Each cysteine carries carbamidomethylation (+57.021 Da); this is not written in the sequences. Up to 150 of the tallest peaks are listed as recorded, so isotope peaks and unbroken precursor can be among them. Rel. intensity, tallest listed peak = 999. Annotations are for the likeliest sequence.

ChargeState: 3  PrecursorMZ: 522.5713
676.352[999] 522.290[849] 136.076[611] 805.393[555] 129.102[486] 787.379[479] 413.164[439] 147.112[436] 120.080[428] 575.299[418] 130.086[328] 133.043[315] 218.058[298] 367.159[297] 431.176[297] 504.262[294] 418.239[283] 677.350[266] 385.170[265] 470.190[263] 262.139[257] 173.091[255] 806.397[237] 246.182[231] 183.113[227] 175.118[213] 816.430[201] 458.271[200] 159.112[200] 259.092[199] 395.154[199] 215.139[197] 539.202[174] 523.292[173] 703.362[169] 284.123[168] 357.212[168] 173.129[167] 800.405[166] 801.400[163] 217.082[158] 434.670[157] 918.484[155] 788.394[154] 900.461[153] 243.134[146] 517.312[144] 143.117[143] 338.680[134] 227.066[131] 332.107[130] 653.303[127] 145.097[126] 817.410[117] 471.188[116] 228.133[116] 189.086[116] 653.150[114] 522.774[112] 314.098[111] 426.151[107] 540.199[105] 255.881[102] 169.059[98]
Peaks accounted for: 676.352: y6, 805.393: y7, 129.102: y1-H2O, 787.379: y7-H2O, 413.164: b4-H2O, 147.112: y1, 575.299: y5, 130.086: y1-NH3, 133.043: immonium C(cam), 218.058: internal GC, 431.176: b4, 504.262: y4, 677.350: y6 iso1, 470.190: b5-H2O, 173.091: internal TA, 806.397: y7 iso1, 246.182: y2, 259.092: internal EE, 215.139: internal LE-CO, 357.212: y3-H2O, 217.082: a2, 918.484: y8, 900.461: y8-H2O, 243.134: internal LE, 338.680: y6++, 227.066: b2-H2O, 332.107: b3, 145.097: internal TA-CO, 314.098: b3-H2O
Peptide call: EDSVGCLETAEEVK
Probability correct: 99%
Other possibilities: none
Modified residues: only the fixed ones; Chemical formula: C63H104N16O28S; Error: -0.4 ppm; Matched intensity: 54%; Cleavages seen: 9 of 13; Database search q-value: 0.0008; Protein match: Myosin-9 (MYH9, P35579); Protein positions: 1374-1387; Organism: Homo sapiens; Precursor neutral mass: 1564.692 Da; Order not shown by the fragments: E1-S3, G5-C6

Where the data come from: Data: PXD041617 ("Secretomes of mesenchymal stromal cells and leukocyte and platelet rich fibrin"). Species: Homo sapiens. Digestion was done with trypsin. Instrument: LTQ Orbitrap Elite (fragmentation by HCD).